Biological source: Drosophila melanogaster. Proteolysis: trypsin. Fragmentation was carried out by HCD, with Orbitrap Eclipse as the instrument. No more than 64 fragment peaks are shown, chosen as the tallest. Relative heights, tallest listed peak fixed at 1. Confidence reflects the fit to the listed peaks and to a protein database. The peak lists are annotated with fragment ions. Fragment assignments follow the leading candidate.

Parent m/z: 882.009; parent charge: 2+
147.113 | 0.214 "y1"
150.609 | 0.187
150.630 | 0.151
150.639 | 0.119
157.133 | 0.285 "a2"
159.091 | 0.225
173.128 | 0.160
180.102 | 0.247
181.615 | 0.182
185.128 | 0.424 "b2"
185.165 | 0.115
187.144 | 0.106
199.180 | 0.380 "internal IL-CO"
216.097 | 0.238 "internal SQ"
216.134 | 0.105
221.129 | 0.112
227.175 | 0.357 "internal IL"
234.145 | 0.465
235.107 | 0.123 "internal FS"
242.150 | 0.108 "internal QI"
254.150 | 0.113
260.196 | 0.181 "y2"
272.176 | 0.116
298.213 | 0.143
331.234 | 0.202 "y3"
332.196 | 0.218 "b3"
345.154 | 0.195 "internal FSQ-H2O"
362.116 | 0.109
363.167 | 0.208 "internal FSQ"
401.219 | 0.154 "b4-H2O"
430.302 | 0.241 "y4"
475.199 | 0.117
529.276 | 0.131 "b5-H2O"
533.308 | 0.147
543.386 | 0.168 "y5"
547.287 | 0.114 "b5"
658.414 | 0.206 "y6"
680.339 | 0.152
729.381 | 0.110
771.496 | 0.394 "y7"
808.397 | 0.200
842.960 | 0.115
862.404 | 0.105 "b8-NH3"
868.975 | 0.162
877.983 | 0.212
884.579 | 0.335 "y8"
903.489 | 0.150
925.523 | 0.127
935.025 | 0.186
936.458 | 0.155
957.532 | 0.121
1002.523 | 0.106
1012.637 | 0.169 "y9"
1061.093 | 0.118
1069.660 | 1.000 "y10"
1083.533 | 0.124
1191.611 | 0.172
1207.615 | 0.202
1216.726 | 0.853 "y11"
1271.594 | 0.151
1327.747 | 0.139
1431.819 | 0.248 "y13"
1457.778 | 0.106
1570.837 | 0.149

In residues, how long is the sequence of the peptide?
It has 16 residues.

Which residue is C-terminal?
That is lysine (K).

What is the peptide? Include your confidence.
* AIFSQFGQILDIVALK (99%)